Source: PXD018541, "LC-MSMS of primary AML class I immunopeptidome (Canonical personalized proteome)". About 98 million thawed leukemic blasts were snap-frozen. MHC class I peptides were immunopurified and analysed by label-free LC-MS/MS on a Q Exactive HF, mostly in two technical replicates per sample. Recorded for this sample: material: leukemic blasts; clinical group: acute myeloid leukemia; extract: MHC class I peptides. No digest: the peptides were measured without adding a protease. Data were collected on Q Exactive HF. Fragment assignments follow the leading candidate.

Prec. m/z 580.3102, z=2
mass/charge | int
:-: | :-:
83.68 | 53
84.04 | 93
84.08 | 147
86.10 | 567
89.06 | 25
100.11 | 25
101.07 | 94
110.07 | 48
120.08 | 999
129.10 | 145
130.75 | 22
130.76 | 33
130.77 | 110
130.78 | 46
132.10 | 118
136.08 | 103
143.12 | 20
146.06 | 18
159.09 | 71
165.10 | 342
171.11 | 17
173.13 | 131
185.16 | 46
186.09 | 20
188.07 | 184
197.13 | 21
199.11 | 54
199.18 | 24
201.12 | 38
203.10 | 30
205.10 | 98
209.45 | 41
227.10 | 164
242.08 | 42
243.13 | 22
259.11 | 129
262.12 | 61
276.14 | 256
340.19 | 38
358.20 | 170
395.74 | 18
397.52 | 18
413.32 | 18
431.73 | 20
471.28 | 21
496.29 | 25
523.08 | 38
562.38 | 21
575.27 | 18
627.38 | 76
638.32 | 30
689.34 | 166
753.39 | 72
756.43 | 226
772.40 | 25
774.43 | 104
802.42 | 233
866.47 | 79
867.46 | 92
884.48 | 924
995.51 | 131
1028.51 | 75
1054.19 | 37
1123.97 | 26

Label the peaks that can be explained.
132.10: y_1 +I
358.20: y_3 +PE
471.28: y_4 +L
627.38: y_5 +R
756.43: y_6 +E
884.48: y_7 +Q
276.14: b_2 +FQ
689.34: b_5 +QER
802.42: b_6 +L
1028.51: b_8 +PE
243.13: y_2-H2O
340.19: y_3-H2O
866.47: y_7-H2O
867.46: y_7-NH3
995.51: y_8-NH3
259.11: b_2-NH3
774.43: a_6
199.11: internal PE-CO
227.10: internal PE
496.29: internal ERLP
84.04: Imm-E-H2O
86.10: Imm-L/I
101.07: Imm-Q
120.08: Imm-F

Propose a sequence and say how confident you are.
FQQERLPEI [confident, 99%]

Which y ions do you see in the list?
y1, y3, y4, y5, y6 and y7.

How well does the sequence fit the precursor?
Using the theoretical m/z of 580.3089, one obtains an error of +2.2 ppm.

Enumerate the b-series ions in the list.
b2, b5, b6 and b8.

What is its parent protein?
Spectrin alpha chain, erythrocytic 1 (SPTA1, P02549), residues 1980 to 1988.